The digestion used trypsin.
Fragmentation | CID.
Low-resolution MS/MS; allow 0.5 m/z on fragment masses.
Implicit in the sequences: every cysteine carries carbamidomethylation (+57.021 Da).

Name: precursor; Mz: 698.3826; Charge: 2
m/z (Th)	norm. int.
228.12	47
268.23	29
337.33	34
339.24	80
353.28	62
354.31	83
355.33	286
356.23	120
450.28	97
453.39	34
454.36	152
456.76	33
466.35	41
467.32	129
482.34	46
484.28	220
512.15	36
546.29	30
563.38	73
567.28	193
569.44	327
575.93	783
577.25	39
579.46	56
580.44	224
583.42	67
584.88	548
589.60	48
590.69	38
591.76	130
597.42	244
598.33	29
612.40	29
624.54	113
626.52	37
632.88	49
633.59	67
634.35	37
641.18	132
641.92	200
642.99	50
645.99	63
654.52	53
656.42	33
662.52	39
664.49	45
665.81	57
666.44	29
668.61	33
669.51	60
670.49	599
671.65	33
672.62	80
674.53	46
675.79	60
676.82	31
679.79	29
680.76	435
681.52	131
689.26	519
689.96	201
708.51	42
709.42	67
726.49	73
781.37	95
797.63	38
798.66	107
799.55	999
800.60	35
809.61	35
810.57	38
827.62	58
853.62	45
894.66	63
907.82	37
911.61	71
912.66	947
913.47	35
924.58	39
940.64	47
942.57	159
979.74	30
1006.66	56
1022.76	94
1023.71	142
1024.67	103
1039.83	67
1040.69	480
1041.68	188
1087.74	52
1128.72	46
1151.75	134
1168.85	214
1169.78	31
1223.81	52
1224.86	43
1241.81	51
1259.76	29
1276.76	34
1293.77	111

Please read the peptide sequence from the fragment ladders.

Neutral precursor mass: 1394.751 Da, from m/z 698.3826 at charge 2+.

y series, C-terminal end first, starting from the mass of water plus a proton (19.018):
y? 268.23: +249.21 = an unresolved gap
y? 355.33: +87.10 = S
y? 454.36: +99.03 = V
y? 569.44: +115.08 = D
y? 670.49: +101.05 = T
y? 799.55: +129.06 = E
y? 912.66: +113.11 = L/I
y? 1040.69: +128.03 = K/Q
y? 1168.85: +128.16 = K/Q
From the end of the y ladder to the whole peptide (MH+): 226.91 = a gap that fits A + R, or K/Q + V, or L/I + N (order open)

The b ladder begins at 1.007 (a proton) and is read from the N-terminus:
b? 484.28: +483.27 = an unresolved gap
b? 597.42: +113.14 = L/I
b? 726.49: +129.07 = E
b? 827.62: +101.13 = T
b? 942.57: +114.95 = D
b? 1128.72: +186.15 = a gap that fits W, or A + D, or E + G, or S + V (order open)
b? 1241.81: +113.09 = L/I
Difference between MH+ less water and the last b ion: 135.94 = an unresolved gap

These singly charged ions give only part of the sequence: (226.91 Da)(K/Q)(K/Q)LETDVSL(135.94 Da). L = Leu or Ile.

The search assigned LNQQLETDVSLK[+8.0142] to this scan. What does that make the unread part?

The gap of 226.91 is LN, calculated 227.127.
The gap of 135.94 is K[+8.0142], calculated 136.109.
The whole peptide comes to 1394.750 Da, against 1394.751 measured.

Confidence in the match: 0.99
What each peak is: 268.23: y2 | 337.33: y3-H2O | 339.24: b3-NH3 | 355.33: y3 | 454.36: y4 | 466.35: b4-H2O | 467.32: b4-NH3 | 484.28: b4 | 569.44: y5 | 575.93: y10-H2O^2 | 579.46: b5-H2O | 580.44: b5-NH3 | 584.88: y10^2 | 597.42: b5 | 598.33: b5 iso1 | 641.92: y11^2 | 670.49: y6 | 671.65: y6 iso1 | 689.26: parent-H2O^2 | 708.51: b6-H2O | 709.42: b6-NH3 | 726.49: b6 | 799.55: y7 | 800.60: y7 iso1 | 809.61: b7-H2O | 810.57: b7-NH3 | 827.62: b7 | 894.66: y8-H2O | 912.66: y8 | 913.47: y8 iso1 | 924.58: b8-H2O | 942.57: b8 | 1022.76: y9-H2O | 1023.71: b9-H2O or y9-NH3 | 1040.69: y9 | 1128.72: b10 | 1151.75: y10-NH3 | 1168.85: y10 | 1169.78: y10 iso1 | 1223.81: b11-H2O | 1224.86: b11-H2O iso1 | 1241.81: b11